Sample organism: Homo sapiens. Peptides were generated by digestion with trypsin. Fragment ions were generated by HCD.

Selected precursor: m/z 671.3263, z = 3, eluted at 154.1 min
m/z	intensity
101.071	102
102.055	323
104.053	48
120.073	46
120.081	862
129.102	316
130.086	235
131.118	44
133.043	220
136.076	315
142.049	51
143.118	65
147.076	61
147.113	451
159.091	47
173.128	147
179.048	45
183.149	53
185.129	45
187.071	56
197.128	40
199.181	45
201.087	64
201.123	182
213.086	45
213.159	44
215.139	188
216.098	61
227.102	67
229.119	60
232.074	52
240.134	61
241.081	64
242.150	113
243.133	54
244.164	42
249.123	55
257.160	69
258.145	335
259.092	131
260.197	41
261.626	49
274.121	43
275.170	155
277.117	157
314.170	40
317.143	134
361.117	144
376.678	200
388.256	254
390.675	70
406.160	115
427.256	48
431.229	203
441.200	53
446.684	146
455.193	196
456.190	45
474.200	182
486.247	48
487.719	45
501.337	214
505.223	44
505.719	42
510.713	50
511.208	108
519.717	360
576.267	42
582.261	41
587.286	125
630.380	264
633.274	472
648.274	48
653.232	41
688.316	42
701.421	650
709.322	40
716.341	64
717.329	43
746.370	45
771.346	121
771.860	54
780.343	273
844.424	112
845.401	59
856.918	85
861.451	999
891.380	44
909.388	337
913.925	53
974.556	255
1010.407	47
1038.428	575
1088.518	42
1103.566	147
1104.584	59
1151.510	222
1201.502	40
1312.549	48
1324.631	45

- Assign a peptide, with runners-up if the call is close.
  M(ox)NRSQFEELC(cam)AELLQK
Match confidence: 0.99
Could also be: nothing close

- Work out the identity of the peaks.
  101.071 immonium Q
102.055 immonium E
104.053 immonium M
120.081 immonium F
129.102 y1-H2O
130.086 y1-NH3
133.043 immonium C(cam)
147.113 y1
201.087 b3-NH3++
215.139 int(EL-CO)
216.098 int(SQ)
232.074 int(C(cam)A)
241.081 int(EE-H2O)
242.150 int(LQ)
243.133 int(EL)
249.123 int(FE-CO)
257.160 y2-H2O
258.145 y2-NH3
259.092 int(EE)
274.121 int(LC(cam))
275.170 y2
277.117 int(FE)
314.170 int(AEL)
317.143 b5++
361.117 int(C(cam)AE)
388.256 y3
390.675 b6++
406.160 int(FEE)
427.256 int(AELL)
431.229 y7++
446.684 b7-NH3++
455.193 b7++
474.200 int(ELC(cam)A)
501.337 y4
505.223 b4
510.713 b8-H2O++
511.208 b8-NH3++
519.717 b8++
576.267 b9++
630.380 y5
633.274 b5
701.421 y6
716.341 b6-CH4SO
780.343 b6
844.424 y7-NH3
861.451 y7
891.380 b7-H2O
909.388 b7
1038.428 b8
1103.566 y9
1151.510 b9

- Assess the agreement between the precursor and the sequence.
  We calculate m/z 671.3240, so the error is +3.4 ppm.

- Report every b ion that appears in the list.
  b4, b5, b6, b7, b8 and b9.

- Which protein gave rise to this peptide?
  Heat shock protein 105 kDa (HSPH1, Q92598), residues 301 to 316.

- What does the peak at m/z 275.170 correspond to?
  m/z 275.170 corresponds to y2, i.e. the last 2 residues (QK), charge 1+.